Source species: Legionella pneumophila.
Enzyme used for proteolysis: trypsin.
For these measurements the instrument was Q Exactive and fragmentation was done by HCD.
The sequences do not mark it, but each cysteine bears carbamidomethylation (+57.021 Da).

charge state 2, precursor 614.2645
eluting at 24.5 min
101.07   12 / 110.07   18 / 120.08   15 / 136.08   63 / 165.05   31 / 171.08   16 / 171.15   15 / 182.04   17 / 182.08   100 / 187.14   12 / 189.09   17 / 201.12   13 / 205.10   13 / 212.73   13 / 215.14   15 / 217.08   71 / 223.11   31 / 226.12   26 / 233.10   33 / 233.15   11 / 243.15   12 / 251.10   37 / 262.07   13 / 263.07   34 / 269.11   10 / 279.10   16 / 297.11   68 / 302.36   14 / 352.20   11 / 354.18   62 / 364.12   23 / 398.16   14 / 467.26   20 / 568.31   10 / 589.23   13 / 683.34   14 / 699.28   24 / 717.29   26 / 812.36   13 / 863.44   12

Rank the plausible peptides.
  DM[Oxidation]TPQQITDY [0.99]

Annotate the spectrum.
immonium Q	101.07
immonium Y	136.08
y1	182.08
b2	263.07
y2-H2O	279.10
y2	297.11
PQQ internal	354.18
b3	364.12
y3	398.16
PQQI internal	467.26
PQQIT internal	568.31
b5	589.23
PQQITD internal	683.34
b6-H2O	699.28
b6	717.29
b7-H2O	812.36

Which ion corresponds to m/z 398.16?
The peak at m/z 398.16 is y3: the last 3 residues (TDY), charge 1+.

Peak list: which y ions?
y1, y2 and y3.